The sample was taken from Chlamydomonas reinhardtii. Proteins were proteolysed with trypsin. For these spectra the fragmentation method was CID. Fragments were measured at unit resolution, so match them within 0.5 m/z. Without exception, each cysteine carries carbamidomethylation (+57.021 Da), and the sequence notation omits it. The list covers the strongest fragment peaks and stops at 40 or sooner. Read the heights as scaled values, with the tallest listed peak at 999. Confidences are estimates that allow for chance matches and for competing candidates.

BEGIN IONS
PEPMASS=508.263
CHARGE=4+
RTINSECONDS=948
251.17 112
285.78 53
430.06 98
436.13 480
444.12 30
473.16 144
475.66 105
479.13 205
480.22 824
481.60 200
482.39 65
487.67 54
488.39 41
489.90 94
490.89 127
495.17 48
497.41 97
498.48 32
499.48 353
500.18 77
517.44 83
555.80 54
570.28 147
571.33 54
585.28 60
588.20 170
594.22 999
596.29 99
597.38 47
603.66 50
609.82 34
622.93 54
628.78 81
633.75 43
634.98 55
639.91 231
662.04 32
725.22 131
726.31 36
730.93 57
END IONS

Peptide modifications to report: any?
Modifications to report: none.

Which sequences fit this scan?
1. LHDDDEVRKPGPTPPATGK 99%

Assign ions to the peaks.
ion	m/z
y17^3 or b10-H2O^2	594.22
y13^3	436.13
y18^3	639.91
y14^3	479.13
y6	570.28
y5	473.16
b6	725.22
b8^2	490.89
b2	251.17
b5	596.29
b18^3	628.78
b13^2	730.93
y6 isotope	571.33
y6^2	285.78
b5 isotope	597.38
b6 isotope	726.31

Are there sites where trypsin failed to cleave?
The peptide has 1, after R8.

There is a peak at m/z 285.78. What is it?
The peak at m/z 285.78 is the ion y6^2, which here means the last 6 residues (PPATGK), charge 2+.

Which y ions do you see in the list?
y5, y6, y13, y14 and y18.